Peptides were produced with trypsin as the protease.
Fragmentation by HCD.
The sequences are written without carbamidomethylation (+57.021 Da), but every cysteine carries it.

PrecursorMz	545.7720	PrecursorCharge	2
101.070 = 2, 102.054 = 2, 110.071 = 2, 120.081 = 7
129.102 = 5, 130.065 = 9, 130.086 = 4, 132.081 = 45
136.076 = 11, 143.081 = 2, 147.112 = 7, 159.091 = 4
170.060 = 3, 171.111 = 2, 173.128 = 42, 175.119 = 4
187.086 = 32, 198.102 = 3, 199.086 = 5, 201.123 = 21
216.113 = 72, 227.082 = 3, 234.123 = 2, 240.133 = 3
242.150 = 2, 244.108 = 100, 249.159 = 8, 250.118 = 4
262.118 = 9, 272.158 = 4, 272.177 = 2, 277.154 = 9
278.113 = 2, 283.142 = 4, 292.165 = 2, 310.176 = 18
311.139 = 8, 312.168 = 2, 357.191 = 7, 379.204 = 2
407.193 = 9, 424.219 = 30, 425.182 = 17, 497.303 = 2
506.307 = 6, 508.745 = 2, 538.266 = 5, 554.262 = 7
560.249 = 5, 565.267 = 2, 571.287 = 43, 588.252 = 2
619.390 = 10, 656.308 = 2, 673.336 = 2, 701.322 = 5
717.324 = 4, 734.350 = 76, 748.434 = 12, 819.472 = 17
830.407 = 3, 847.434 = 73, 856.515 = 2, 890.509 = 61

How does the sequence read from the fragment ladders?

Given a precursor m/z of 545.7720 and a charge of 2+, the neutral mass equals 1089.529 Da.

Reading from the C-terminal end, the y series starts at water plus a proton (19.018):
y1 147.112: +128.094 = K
y2 310.176: +163.064 = Y
y3 424.219: +114.043 = N
y4 571.287: +147.068 = F
y5 734.350: +163.063 = Y
y6 847.434: +113.084 = L/I
Taking the last y ion from MH+ leaves 243.10 = possibly D + K, or D + Q, or E + N, or G + W (order not shown)

b series, N-terminal end first, starting from the mass of a proton (1.007):
b2 244.108: +243.101 = possibly D + Q, or E + N, or G + W (order not shown)
b3 357.191: +113.083 = L/I

Combined: <gap 243.101>LYFNYK. These steps give only the mass of each gap. L = Leu or Ile.

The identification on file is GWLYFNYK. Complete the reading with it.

GW accounts for the 243.101 gap (calc. 243.101).
Total: 1089.528 Da calculated, 1089.529 Da from the precursor.

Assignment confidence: confident
Peak annotations:
  120.081 immonium F
  129.102 y1-H2O
  130.086 y1-NH3
  136.076 immonium Y
  147.112 y1
  159.091 immonium W
  216.113 a2
  234.123 int FN-CO
  244.108 b2
  249.159 int LY-CO
  250.118 int NY-CO
  262.118 int FN
  277.154 int LY
  278.113 int NY
  283.142 int YF-CO
  292.165 y2-H2O
  310.176 y2
  311.139 int YF
  357.191 b3
  407.193 y3-NH3
  424.219 y3
  425.182 int YFN
  508.745 y7-NH3++
  538.266 int LYFN
  554.262 y4-NH3
  571.287 y4
  717.324 y5-NH3
  734.350 y5
  830.407 y6-NH3
  847.434 y6